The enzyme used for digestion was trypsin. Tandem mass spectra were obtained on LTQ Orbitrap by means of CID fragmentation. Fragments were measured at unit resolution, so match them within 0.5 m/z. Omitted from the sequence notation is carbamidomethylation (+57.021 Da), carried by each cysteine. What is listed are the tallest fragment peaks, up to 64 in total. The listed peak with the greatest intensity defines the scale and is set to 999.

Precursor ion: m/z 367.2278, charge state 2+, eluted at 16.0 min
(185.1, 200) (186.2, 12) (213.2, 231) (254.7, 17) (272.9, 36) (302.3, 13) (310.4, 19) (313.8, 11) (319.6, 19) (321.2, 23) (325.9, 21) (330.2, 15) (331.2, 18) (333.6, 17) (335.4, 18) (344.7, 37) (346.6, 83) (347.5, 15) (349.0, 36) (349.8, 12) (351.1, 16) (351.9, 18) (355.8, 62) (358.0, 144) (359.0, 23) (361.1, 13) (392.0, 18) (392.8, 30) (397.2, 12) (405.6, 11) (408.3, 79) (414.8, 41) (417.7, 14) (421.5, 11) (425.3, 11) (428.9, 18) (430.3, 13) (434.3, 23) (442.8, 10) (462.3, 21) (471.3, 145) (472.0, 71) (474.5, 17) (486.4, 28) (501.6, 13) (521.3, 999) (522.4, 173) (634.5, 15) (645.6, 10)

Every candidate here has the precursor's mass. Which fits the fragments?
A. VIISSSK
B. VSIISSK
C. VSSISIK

A
Totals of matched b and y ions: 6 for A, 3 for B and 3 for C.

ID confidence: 0.90
Assigned peaks: y3 (321.2) | y4 (408.3) | y5 (521.3) | b2 (213.2) | a2 (185.1) | precursor-H2O++ (358.0) | y5 iso1 (522.4)